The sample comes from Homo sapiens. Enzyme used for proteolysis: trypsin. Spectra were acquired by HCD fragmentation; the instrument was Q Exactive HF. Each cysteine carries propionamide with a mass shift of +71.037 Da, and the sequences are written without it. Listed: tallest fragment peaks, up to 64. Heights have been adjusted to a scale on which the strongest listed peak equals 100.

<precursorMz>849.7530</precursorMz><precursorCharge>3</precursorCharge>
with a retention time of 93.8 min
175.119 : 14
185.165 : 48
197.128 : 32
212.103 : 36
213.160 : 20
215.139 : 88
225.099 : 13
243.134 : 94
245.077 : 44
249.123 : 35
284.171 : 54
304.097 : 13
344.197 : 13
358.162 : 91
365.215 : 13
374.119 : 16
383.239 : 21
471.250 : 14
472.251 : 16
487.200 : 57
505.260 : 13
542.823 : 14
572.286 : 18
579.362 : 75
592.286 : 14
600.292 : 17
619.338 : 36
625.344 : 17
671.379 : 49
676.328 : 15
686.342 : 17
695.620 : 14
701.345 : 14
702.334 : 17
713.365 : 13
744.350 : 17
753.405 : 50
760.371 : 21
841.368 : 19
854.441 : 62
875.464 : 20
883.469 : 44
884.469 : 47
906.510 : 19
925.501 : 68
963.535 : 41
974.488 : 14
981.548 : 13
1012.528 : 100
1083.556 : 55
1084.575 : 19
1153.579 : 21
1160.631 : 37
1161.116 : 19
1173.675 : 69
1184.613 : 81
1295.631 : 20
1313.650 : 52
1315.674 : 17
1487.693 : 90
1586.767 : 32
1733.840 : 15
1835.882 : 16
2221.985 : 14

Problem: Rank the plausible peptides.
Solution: IEDELITFVCETASATCPVVHK
Certainty: 99%
Alternatives: none in contention

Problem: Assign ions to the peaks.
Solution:
m/z 284.171: y2
m/z 383.239: y3
m/z 579.362: y5
m/z 753.405: y6
m/z 854.441: y7
m/z 925.501: y8
m/z 1012.528: y9
m/z 1083.556: y10
m/z 1184.613: y11
m/z 1313.650: y12
m/z 1487.693: y13
m/z 744.350: y13++
m/z 1586.767: y14
m/z 1733.840: y15
m/z 974.488: y17++
m/z 243.134: b2
m/z 358.162: b3
m/z 487.200: b4
m/z 600.292: b5
m/z 713.365: b6
m/z 1295.631: y12-H2O
m/z 215.139: a2
m/z 197.128: internal-PV
m/z 245.077: internal-ED
m/z 249.123: internal-TF
m/z 304.097: internal-CE
m/z 374.119: internal-EDE

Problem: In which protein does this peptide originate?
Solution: Collagen alpha-1(XIV) chain (COL14A1, Q05707), residues 1201 to 1222.

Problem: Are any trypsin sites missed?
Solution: Zero missed sites.

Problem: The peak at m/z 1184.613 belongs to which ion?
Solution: m/z 1184.613 is labelled y11, which refers to the last 11 residues (TASATCPVVHK), charge 1+.

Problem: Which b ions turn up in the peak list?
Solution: b2, b3, b4, b5 and b6.